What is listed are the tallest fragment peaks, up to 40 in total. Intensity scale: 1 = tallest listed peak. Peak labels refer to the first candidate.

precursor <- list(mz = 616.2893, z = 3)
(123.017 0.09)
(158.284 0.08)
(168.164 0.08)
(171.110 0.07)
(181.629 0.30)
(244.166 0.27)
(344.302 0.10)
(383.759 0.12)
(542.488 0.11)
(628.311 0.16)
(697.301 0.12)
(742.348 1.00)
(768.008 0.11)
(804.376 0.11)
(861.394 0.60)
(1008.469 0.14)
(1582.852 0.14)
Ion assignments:
y2: 244.166
y8: 804.376
y9: 861.394
y10: 1008.469
b6: 628.311
b7: 742.348
First choice: LRGGDENPFGDDASATPK
Confidence: fairly high, 90%
Monoisotopic mass: 1845.8493 Da
Share of listed intensity explained: 63%
Precursor neutral mass: 1845.846 Da

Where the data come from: The sample was taken from Arabidopsis thaliana. Recorded for this sample: genotype: DCS2 overexpression (YFP tag); treatment: immunoprecipitation bait DCS2 (YFP tag). The proteins underwent trypsin digestion. Tandem mass spectra were obtained on Orbitrap Fusion by means of HCD fragmentation.